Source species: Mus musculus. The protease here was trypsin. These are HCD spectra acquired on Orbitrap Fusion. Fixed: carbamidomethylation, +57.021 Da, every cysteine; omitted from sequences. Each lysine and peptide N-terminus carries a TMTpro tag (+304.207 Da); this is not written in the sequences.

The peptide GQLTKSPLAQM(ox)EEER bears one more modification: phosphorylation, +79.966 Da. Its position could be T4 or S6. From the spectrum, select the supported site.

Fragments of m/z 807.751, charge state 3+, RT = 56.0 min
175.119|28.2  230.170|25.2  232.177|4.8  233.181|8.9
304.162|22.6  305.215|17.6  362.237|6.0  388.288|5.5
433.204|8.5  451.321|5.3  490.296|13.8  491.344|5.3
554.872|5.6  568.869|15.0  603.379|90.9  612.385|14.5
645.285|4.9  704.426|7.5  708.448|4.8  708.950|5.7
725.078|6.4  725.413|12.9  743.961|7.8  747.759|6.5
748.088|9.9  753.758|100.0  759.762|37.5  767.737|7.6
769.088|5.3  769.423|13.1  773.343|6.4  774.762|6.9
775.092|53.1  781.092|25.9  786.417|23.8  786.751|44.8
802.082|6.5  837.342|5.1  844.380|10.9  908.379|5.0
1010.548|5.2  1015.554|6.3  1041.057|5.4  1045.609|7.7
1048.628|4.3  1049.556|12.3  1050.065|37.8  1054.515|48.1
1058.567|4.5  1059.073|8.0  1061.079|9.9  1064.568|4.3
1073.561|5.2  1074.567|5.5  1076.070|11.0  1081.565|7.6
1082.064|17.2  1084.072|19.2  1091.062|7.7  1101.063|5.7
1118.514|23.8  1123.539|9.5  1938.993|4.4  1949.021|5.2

On the basis of b_5^2 at 568.869 and b_4 at 704.426, the site that fits is S6, not T4. The site turns out to be S6: GQLTKS(ph)PLAQM(ox)EEER.

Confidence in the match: 99%
Assignments: {"y_1": 175.119, "y_2": 304.162, "cleaved tag": 305.215, "b_1": 362.237, "y_3": 433.204, "b_2": 490.296, "b_5^2": 568.869, "b_3": 603.379, "y_5-CH4SO": 645.285, "b_4": 704.426, "b_8-H3PO4^2": 708.448, "b_8-H3PO4^2 13C": 708.950, "b_9-H3PO4^2": 743.961, "y_6-CH4SO": 773.343, "p-H3PO4^3": 775.092, "p-CH4SO^3": 786.417, "p-CH4SO^3 13C": 786.751, "p-NH3^3": 802.082, "y_6": 837.342, "y_7-CH4SO": 844.380, "y_7": 908.379, "b_13-H3PO4^2": 1010.548, "y_9-CH4SO": 1054.515, "y_9": 1118.514}